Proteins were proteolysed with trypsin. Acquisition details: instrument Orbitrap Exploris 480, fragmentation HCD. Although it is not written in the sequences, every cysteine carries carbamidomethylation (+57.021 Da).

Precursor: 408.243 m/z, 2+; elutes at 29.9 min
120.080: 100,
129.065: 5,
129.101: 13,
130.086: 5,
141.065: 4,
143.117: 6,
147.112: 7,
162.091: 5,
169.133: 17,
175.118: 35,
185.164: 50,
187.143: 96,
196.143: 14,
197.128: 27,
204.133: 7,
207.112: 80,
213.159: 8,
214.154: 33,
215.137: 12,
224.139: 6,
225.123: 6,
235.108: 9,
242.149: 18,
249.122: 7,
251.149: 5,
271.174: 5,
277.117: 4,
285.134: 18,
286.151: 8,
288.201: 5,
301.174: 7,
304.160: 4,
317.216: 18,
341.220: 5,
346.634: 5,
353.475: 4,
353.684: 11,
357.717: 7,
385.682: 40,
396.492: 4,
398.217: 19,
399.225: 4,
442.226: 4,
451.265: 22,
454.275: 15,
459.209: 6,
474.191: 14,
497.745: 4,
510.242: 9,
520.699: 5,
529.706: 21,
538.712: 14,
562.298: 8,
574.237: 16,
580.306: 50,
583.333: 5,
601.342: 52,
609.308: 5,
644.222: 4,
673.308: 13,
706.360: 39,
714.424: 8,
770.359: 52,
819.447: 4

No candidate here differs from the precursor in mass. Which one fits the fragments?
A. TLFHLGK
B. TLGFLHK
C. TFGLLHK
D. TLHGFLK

Final answer: A, TLFHLGK. In terms of matched b and y ions, the counts are 9 for A, 6 for B, 4 for C and 6 for D.

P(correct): 0.99
Assigned peaks: 120.080 -> Imm-F, 129.101 -> y1-18, 130.086 -> y1-17, 147.112 -> y1, 187.143 -> a2, 197.128 -> b2-18, 204.133 -> y2, 215.137 -> b2, 301.174 -> y5^2, 317.216 -> y3, 357.717 -> y6^2, 398.217 -> int. LFH, 454.275 -> y4, 601.342 -> y5, 714.424 -> y6